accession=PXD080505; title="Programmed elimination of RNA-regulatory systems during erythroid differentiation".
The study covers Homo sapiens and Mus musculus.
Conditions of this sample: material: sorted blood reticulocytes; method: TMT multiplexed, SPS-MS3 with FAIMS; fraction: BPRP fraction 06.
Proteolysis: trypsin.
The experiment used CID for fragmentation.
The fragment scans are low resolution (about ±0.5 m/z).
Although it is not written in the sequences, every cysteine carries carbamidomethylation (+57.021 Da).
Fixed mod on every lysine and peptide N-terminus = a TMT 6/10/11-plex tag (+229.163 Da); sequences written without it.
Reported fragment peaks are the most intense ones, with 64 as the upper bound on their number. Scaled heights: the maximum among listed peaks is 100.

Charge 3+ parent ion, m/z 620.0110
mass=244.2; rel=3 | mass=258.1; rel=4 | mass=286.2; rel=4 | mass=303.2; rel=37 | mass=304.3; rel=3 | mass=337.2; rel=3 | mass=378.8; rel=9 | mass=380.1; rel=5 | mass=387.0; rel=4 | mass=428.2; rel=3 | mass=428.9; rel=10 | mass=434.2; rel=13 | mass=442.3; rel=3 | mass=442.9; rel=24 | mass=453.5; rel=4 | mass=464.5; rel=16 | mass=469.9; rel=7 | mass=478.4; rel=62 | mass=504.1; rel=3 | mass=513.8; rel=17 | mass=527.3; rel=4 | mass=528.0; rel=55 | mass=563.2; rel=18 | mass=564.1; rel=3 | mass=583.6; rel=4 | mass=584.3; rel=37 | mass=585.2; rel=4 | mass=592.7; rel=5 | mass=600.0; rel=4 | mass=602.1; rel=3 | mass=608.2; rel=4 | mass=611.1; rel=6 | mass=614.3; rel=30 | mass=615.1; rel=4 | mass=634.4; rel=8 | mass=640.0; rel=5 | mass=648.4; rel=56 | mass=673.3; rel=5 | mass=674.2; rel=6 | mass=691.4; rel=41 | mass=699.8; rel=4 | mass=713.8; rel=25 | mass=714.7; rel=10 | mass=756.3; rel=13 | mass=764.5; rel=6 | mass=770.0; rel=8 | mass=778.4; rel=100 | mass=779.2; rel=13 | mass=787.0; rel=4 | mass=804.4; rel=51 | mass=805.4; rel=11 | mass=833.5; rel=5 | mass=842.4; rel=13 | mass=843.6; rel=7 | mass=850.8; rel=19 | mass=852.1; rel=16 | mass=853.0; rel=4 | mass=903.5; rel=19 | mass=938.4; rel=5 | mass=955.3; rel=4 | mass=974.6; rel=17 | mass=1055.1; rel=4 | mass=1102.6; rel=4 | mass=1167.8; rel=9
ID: RELQQAVLQMEQR
Confidence: 99%
Mods: only the fixed ones; Chemical formula: C75[13C]4H137N24[15N]O24S; Intensity explained: 71%; Bonds covered: 10 of 12; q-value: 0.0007; Source protein: Nucleobindin-1 (Nucb1, Q02819); Residues: 386-398; Species: Mus musculus; Residues whose order the peaks leave open: R1-E2, L3-Q4
Peak identities:
258.1 b2++
286.2 y2-NH3
303.2 y2
378.8 b4++
442.9 b5++
478.4 b6++
528.0 b7++
563.2 y4
564.1 y4 isotope
584.3 b8++
614.3 precursor-H2O+++
648.4 b9++
673.3 y5-H2O
691.4 y5
713.8 b10++
756.3 b4
778.4 b11++
804.4 y6
805.4 y6 isotope
842.4 b12++
903.5 y7
974.6 y8
1102.6 y9
1167.8 b8